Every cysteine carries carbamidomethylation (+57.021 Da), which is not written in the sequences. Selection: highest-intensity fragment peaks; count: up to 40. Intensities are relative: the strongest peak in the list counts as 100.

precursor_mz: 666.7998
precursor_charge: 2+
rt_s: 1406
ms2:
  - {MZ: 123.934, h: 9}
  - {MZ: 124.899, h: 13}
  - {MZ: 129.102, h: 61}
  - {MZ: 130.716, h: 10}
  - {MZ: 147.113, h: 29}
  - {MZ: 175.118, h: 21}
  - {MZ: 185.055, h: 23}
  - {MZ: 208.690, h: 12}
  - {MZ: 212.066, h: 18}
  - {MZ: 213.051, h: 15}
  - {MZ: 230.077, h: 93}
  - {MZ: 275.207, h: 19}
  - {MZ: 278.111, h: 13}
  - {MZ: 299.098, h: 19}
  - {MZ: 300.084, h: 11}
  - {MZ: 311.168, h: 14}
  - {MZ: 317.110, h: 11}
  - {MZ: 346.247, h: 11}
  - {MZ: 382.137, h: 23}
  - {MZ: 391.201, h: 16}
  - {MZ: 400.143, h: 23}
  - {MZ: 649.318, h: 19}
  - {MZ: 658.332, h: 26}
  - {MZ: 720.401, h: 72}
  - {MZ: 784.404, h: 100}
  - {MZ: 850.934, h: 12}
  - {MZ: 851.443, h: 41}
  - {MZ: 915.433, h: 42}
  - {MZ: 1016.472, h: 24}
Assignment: DNSTMGYM(ox)AAKK
How sure: 99%
PTMs: oxidation on M8; Molecular formula: C54H89N15O20S2; Precursor mass error: +0.1 ppm; Bond coverage: 7 of 11; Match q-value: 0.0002; Protein match: Heat shock protein HSP 90-alpha (HSP90AA1, P07900); Position in protein: 621-632; Protein's organism: Homo sapiens
Ion assignments: y1 (147.113); y2 (275.207); y3 (346.247); y7 (784.404); y8 (915.433); b2 (230.077); b3 (317.110); y1-H2O (129.102); y7-CH4SO (720.401); y8-CH4SO (851.443); b2-H2O (212.066); b2-NH3 (213.051); b3-H2O (299.098); b3-NH3 (300.084); b4-H2O (400.143)

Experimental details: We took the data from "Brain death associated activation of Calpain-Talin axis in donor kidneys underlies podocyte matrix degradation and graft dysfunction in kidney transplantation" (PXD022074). Origin (species): Homo sapiens. Conditions of this sample: run type: fraction series; material: kidney cortex biopsy, pooled; fraction: gel slice 08. Proteins were digested with trypsin. The experiment used Q Exactive HF as its mass spectrometer.